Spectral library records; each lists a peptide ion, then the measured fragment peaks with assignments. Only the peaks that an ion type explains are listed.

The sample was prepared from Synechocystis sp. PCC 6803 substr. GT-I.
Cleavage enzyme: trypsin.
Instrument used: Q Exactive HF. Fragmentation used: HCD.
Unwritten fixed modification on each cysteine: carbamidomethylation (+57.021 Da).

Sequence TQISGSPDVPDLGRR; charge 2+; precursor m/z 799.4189
175.119 48 y1
230.114 91 b2
343.198 11 b3
406.741 20 y7^2+
501.326 100 y4
556.270 9 b6-18
574.283 18 b6
684.868 11 y13^2+
696.383 10 y6-17
713.404 12 y6
786.361 14 b8
790.411 72 parent-18^2+
812.471 74 y7
1007.524 33 y9-17
1094.558 10 y10-17
1097.516 12 b11
1255.636 10 y12
Confidence: 0.99